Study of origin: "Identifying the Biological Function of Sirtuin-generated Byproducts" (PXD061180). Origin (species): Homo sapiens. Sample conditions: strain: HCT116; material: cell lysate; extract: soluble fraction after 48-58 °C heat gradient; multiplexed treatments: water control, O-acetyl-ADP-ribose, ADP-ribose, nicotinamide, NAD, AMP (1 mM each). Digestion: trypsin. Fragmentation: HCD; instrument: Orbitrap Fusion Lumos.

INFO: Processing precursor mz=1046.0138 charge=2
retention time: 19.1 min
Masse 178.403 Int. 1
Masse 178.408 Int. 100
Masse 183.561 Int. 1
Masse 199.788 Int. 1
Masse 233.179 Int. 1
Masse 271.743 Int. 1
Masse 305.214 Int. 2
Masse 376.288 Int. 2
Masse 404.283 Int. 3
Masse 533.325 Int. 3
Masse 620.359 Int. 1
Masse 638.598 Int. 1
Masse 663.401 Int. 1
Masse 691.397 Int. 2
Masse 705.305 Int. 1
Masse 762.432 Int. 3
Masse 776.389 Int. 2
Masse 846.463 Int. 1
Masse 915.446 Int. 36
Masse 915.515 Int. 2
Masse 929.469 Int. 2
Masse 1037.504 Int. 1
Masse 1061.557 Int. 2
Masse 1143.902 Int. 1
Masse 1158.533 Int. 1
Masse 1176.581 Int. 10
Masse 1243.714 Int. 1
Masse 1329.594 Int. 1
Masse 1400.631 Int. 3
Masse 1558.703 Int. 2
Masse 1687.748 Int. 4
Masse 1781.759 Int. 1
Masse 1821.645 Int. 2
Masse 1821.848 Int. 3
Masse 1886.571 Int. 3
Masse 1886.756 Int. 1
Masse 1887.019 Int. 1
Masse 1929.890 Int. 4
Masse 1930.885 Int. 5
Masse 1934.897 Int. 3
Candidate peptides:
1) (tmtpro)-VESAAGGGAGDPLGGAC(cam)AGGR [highly likely, 90%]
Theoretical neutral mass: 2090.0136 Da
Precursor mass error: -0.2 ppm
Explained intensity: 36%
Backbone bonds with an ion: 9 of 20
Order not fixed by the main ion series: A9-G10, P12-L13, G14-R21
Peak labels:
| m/z | ion |
|---|---|
| 305.214 | cleaved tag |
| 376.288 | a1 |
| 404.283 | b1 |
| 533.325 | b2 |
| 620.359 | b3 |
| 663.401 | a4 |
| 691.397 | b4 |
| 705.305 | y8 |
| 762.432 | b5 |
| 915.446 | y10 |
| 1037.504 | p-17^2 |
| 1061.557 | b10 |
| 1158.533 | y13 |
| 1176.581 | b11 |
| 1329.594 | y16 |
| 1400.631 | y17 |
| 1558.703 | y19 |
| 1687.748 | y20 |